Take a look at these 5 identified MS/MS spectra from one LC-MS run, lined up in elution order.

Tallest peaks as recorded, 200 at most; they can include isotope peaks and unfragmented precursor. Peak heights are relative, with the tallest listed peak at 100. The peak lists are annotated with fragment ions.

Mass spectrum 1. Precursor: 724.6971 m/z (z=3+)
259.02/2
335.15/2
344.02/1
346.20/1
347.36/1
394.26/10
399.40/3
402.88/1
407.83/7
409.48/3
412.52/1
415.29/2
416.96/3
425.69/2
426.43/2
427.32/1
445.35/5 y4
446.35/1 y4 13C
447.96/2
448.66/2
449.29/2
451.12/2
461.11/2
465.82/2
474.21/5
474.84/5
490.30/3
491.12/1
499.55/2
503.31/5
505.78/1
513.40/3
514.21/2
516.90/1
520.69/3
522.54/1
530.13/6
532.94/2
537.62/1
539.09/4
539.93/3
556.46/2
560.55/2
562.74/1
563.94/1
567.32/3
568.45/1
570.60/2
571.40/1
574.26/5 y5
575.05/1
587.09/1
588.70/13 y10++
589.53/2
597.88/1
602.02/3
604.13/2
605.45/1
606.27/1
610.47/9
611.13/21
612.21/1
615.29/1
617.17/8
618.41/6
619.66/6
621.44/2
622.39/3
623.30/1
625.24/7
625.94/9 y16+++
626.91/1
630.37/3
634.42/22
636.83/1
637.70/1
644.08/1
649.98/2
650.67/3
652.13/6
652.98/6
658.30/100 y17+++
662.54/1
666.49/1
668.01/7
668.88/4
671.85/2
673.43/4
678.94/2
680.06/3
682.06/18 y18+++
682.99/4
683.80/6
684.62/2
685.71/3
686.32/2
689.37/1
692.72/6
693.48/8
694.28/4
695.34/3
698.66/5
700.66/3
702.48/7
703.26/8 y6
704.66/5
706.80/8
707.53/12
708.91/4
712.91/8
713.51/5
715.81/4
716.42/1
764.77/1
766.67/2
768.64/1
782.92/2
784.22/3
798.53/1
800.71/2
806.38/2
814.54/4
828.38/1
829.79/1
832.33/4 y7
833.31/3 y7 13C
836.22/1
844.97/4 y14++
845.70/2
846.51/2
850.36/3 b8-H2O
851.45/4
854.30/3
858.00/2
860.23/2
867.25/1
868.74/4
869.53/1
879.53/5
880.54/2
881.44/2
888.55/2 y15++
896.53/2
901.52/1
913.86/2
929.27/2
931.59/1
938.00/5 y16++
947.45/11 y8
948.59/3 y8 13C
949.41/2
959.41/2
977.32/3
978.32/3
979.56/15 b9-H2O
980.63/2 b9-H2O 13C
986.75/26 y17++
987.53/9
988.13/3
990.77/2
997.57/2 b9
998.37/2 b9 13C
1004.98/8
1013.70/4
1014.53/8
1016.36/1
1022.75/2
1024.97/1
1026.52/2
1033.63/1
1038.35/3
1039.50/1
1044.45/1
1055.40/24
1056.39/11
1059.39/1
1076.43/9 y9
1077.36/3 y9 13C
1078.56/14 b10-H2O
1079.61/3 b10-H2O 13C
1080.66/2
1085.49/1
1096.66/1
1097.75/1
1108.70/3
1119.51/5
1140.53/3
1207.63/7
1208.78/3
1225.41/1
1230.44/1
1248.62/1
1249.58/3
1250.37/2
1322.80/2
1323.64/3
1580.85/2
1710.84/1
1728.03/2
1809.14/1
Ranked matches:
  EAPVSRVEEVEDEEEVKAK (confidence 99%)
Modifications: none; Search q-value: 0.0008

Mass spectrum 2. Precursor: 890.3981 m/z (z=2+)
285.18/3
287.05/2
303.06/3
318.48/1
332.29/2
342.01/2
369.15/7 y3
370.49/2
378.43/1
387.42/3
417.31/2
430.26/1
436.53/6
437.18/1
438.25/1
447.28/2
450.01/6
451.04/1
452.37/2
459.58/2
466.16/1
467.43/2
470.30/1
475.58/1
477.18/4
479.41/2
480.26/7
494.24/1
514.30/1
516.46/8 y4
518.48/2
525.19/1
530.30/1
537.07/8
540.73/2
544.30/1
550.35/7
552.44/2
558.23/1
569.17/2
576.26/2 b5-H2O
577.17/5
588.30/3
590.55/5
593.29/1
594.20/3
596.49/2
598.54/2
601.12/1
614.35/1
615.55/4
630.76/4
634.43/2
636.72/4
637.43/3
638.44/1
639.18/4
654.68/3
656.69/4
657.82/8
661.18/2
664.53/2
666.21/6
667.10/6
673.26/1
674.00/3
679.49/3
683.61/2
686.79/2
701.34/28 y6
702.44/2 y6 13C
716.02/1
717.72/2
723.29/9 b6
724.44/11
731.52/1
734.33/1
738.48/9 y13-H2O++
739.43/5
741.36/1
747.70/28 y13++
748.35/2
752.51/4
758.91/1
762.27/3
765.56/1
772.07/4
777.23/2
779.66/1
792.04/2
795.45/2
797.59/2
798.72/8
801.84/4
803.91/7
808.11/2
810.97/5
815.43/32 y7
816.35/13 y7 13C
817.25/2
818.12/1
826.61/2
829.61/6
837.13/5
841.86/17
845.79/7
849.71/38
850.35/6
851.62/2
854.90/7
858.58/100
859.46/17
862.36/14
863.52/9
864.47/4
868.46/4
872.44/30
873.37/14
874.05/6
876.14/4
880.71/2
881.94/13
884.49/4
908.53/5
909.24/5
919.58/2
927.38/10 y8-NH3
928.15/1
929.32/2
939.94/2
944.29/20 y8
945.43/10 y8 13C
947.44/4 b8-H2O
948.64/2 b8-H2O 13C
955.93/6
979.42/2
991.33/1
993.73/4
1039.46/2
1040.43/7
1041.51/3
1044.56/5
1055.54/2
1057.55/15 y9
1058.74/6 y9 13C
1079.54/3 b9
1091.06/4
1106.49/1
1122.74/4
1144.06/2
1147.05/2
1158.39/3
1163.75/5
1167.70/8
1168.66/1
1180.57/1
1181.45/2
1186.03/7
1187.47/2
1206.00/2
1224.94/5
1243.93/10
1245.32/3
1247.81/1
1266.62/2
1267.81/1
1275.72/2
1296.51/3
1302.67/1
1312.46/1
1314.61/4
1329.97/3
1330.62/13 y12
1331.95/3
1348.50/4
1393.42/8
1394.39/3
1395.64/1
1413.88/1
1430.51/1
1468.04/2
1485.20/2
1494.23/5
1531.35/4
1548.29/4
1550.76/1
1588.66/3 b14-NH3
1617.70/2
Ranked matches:
  [+42.0106]-MIYSGEIENGQM[+15.9949]HGR (confidence 99%)
Modifications: acetylation on the N-terminus and oxidation on M12; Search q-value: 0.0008

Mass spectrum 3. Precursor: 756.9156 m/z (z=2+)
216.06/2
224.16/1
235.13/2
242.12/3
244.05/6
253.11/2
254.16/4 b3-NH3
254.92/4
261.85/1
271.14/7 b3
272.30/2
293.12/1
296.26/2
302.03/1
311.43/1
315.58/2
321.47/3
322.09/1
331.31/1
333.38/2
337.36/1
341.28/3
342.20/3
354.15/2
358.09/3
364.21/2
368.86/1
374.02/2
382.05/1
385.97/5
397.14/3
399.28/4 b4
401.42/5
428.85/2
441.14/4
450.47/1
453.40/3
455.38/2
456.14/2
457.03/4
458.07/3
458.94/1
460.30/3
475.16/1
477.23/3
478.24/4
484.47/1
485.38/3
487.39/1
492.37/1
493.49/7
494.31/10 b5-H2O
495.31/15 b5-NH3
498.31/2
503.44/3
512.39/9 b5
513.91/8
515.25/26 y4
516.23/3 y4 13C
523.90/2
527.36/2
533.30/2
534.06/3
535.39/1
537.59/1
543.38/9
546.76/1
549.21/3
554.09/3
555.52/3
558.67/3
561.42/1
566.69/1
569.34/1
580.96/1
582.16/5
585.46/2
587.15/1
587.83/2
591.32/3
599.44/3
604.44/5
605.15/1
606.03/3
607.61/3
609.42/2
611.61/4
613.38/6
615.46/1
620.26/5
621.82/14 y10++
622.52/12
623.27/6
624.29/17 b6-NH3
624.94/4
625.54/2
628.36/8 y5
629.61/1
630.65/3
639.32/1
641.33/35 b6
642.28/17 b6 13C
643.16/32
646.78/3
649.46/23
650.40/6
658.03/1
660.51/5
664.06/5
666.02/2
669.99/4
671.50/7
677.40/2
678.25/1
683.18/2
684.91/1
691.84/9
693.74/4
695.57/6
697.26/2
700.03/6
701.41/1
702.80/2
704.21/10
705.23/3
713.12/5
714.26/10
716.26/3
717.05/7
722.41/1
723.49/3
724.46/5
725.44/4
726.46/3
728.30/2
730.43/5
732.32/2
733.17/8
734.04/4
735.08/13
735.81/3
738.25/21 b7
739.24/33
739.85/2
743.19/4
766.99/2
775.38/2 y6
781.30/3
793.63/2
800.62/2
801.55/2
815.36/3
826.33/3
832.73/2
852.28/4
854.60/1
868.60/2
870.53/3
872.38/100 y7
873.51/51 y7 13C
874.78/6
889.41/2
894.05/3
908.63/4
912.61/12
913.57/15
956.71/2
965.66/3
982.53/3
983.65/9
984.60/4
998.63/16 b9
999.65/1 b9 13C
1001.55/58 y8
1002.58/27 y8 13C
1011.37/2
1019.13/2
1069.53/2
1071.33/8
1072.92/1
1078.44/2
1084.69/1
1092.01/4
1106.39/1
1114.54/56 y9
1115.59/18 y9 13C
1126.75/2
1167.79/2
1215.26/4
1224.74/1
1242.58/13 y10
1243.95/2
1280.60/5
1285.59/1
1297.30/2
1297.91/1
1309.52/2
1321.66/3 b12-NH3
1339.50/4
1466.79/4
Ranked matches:
  NGVKIEPFLPNER (confidence 99%)
Modifications: none; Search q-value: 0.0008

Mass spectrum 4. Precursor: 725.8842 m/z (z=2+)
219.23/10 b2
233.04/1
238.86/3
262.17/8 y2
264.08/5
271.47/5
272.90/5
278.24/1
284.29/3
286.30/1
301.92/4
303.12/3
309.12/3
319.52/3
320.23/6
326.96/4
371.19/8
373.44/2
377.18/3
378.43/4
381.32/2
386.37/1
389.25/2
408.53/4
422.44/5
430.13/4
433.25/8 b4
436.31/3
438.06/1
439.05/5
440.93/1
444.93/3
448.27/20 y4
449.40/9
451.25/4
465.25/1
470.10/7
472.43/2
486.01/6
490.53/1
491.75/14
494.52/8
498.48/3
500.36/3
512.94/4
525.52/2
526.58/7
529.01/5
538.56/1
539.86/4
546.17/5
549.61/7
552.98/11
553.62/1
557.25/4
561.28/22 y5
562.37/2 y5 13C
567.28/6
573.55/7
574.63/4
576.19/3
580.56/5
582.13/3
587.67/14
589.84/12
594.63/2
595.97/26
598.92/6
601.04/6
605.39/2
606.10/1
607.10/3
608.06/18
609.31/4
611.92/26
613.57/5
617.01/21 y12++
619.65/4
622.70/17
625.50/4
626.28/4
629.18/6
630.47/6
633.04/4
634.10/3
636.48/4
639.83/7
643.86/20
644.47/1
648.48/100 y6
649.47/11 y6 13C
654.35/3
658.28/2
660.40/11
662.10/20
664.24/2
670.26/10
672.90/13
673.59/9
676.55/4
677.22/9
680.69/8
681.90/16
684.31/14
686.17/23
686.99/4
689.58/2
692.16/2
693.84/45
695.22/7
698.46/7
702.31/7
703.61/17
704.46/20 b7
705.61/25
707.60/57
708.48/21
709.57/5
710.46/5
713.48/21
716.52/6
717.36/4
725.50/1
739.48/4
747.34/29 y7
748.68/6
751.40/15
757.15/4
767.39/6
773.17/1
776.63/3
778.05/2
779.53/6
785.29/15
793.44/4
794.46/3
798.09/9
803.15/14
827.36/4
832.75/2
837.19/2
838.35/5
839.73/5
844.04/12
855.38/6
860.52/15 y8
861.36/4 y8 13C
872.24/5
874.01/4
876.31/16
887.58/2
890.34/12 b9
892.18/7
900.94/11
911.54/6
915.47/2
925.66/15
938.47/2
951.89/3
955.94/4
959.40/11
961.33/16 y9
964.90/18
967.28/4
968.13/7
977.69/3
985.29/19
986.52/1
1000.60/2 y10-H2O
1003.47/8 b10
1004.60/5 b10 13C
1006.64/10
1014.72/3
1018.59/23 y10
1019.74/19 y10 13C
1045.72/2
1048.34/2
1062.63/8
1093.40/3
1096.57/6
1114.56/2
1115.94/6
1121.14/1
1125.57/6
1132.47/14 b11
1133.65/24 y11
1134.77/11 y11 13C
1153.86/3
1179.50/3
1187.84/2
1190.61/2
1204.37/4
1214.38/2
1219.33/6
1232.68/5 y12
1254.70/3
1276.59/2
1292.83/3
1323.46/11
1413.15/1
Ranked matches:
  FAVDGTIVSLEGSR (confidence 99%)
Modifications: none; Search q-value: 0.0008

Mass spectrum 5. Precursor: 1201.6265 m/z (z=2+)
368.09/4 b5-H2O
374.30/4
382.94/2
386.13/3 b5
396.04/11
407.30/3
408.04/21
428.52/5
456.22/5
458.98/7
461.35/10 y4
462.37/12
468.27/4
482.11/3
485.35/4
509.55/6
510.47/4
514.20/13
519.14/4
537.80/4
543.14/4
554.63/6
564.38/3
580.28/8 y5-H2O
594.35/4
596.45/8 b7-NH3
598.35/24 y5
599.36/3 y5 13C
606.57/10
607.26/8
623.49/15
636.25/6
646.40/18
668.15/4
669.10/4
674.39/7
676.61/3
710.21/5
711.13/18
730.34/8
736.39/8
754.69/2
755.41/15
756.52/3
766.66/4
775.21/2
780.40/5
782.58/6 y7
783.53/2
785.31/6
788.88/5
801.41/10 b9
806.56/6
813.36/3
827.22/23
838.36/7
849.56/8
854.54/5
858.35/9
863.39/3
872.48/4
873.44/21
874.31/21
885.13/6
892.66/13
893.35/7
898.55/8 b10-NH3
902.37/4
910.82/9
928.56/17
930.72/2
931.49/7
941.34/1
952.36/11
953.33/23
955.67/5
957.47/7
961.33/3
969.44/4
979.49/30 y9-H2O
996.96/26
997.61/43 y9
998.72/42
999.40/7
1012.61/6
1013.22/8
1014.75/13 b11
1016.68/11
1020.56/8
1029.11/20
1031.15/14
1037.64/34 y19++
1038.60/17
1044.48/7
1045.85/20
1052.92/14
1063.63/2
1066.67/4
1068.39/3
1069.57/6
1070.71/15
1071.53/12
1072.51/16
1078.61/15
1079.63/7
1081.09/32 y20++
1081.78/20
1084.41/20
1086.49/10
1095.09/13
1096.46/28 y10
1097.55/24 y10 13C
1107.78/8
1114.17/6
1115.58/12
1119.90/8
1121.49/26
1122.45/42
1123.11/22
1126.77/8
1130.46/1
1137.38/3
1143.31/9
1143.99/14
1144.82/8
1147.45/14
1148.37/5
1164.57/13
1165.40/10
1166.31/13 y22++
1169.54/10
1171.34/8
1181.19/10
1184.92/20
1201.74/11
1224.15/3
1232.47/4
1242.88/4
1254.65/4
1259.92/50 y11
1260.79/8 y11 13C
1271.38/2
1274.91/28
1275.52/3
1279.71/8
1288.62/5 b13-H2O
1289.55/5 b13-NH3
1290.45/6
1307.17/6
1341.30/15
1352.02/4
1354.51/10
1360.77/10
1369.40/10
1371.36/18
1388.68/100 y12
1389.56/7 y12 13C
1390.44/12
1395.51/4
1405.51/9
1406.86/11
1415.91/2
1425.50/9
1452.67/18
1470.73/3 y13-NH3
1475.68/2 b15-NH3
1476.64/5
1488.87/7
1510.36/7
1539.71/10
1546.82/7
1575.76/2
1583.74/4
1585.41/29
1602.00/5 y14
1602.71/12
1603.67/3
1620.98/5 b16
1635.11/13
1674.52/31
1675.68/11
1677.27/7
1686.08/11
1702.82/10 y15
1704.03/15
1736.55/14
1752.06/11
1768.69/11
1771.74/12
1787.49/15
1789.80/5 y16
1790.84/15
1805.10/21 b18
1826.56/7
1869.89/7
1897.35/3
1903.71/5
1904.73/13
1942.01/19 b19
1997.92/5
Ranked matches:
  AAVSGLNSTNVEYVSQAIHNVTK (confidence 99%)
Modifications: none; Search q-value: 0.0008

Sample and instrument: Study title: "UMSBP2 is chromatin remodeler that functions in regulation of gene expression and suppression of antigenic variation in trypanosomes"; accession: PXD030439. The sample was obtained from Trypanosoma brucei. Sample details: material: cell lysate; treatment: affinity pull-down with TbUMSBP2 bait; extract: high-salt eluate, SDS-PAGE gel band, tryptic digest. Digestion of the proteins employed trypsin. The mass spectrometer used was LTQ Orbitrap, with CID as the fragmentation method. Fragment m/z values are accurate only to about 0.5.